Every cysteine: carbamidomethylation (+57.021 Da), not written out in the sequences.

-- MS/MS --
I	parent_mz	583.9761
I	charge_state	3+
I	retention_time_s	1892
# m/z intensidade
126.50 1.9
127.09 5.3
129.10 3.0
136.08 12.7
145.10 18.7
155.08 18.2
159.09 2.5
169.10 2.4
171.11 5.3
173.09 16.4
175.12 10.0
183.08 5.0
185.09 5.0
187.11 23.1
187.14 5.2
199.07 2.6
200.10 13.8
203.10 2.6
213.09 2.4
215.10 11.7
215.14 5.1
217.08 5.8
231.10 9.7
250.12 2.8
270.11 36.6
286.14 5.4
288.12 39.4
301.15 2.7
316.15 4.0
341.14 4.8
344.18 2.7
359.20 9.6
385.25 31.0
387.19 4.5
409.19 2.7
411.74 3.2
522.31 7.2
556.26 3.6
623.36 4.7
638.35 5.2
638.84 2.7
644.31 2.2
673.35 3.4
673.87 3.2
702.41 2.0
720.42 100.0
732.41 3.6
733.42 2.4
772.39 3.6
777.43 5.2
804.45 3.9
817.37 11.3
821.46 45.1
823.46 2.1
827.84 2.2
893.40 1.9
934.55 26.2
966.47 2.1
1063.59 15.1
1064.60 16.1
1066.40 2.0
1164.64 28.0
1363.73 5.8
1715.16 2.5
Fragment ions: y1 +R (175.12), y3 +PI (385.25), y4 +H (522.31), y5 +T (623.36), y6 +P (720.42), y7 +T (821.46), y8 +L (934.55), y9 +E (1063.59), y10 +T (1164.64), y12 +AQ (1363.73), b2 +AT (173.09), b3 +D (288.12), b4 +V (387.19), b2-H2O (155.08), b3-H2O (270.11), a2 (145.10), internal VA (171.11), internal DV-CO (187.11), internal LT-CO (187.14), internal TD-H2O (199.07), internal AQ (200.10), internal TE-CO (203.10), internal TE-H2O (213.09), internal DV (215.10), internal LT (215.14), internal TD (217.08), internal TE (231.10), internal DVA (286.14), internal AQT (301.15), internal TDV (316.15), internal TEL (344.18)
Matches:
  ATDVAQTELTPTHPIR: confident
PTMs: none
Error: +0.4 ppm
Intensity explained: 78%
Species: Sordaria macrospora
Observed mass: 1748.906 Da
Order not shown by the fragments: A1-T2, A5-Q6, P14-I15

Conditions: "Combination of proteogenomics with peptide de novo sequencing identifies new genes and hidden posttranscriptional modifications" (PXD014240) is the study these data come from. The sample was prepared from Sordaria macrospora. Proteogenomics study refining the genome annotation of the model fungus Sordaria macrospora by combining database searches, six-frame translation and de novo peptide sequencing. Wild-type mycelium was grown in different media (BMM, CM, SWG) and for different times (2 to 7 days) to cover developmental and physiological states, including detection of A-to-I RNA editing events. Protein digestion was performed with trypsin.